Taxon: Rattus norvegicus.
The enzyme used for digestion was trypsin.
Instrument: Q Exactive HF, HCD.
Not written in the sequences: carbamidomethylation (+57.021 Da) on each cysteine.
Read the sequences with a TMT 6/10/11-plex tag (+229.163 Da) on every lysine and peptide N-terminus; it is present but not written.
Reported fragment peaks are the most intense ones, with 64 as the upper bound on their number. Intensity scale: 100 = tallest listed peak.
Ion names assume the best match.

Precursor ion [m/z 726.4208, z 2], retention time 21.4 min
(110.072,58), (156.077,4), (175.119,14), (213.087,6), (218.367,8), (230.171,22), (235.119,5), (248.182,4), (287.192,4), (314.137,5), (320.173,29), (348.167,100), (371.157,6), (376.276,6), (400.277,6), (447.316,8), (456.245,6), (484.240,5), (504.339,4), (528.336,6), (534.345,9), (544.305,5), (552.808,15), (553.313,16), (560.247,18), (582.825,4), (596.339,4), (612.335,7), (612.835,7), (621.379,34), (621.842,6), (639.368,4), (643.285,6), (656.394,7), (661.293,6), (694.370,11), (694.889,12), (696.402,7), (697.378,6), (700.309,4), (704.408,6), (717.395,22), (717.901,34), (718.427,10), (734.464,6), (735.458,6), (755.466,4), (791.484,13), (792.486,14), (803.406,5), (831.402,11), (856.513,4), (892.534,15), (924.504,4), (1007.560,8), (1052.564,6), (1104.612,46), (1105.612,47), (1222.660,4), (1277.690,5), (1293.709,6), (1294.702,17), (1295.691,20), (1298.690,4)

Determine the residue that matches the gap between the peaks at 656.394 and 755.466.
Observed difference: 99.072. Matching residue: valine (V). Residue mass: 99.068.

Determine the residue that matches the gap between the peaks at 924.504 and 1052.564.
With a residue mass of 128.059, glutamine (Q) matches the gap of 128.060.

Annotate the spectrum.
175.119	y1
697.378	y7
924.504	y9
1052.564	y10
287.192	b1
400.277	b2
528.336	b3
656.394	b4
755.466	b5
856.513	b6
582.825	b10^2
639.368	b11^2
717.901	precursor-NH3^2
110.072	Imm-H
230.171	whole tag

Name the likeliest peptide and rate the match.
1. GLQQVTGHGGLR (confidence 99%)

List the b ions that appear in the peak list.
b1, b2, b3, b4, b5, b6, b10 and b11.